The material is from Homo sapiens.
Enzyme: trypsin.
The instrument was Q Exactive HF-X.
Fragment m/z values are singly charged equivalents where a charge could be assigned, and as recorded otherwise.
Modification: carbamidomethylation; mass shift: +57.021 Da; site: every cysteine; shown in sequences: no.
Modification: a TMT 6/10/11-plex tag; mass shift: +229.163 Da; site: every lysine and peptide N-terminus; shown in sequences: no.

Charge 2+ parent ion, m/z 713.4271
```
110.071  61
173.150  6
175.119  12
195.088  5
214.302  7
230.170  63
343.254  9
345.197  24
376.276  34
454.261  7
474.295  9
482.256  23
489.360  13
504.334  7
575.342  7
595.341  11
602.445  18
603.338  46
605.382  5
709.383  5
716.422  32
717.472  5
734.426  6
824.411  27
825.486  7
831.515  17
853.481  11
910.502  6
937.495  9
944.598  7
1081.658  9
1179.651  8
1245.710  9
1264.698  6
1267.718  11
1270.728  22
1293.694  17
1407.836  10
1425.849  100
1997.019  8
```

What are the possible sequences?
DHINDIIK - 99%

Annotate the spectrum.
imm(H) 110.071
intact tag 230.170
b1 345.197
y1 376.276
a2 454.261
b2 482.256
y2 489.360
b3 595.341
y3 602.445
b4 709.383
y4 717.472
b5 824.411
y5 831.515
b6 937.495
y6 944.598
y7 1081.658
prec 1425.849

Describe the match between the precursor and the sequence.
The computed m/z is 713.4269; the error is therefore +0.2 ppm.